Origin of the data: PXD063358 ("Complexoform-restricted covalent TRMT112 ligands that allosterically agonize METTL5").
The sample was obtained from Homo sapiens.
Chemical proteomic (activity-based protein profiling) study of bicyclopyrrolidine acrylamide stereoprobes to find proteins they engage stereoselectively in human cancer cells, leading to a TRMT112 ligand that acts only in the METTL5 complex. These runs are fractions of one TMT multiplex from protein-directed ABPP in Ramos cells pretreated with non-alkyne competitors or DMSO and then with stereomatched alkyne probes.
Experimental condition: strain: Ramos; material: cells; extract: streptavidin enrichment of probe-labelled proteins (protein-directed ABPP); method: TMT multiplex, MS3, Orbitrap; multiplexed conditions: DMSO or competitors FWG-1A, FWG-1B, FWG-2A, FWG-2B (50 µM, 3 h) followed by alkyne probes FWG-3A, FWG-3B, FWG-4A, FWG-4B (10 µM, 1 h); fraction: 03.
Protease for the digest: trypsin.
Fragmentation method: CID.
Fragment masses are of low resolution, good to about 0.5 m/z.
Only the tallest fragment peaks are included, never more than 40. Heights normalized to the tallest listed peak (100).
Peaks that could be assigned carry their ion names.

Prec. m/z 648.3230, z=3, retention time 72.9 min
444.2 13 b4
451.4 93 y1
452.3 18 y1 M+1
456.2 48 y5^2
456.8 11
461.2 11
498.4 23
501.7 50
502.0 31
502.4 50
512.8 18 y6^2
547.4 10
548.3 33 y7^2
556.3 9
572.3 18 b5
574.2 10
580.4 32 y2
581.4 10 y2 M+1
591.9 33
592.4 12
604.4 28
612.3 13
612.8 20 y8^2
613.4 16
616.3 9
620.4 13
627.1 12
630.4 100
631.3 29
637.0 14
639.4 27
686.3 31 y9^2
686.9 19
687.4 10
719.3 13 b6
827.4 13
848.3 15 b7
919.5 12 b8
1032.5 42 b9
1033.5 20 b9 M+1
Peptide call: DSQLQFEAISDEEK[TMTpro] [almost certain]
PTMs: a TMTpro tag on K14 | Elemental formula: C77[13C]7H132N18[15N]2O32 | Mass error: -1.0 ppm | Matched intensity: 44% | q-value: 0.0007 | Taxon: Homo sapiens | Neutral mass: 1941.947 Da | Order not fixed by the main ion series: D1-L4, S10-E12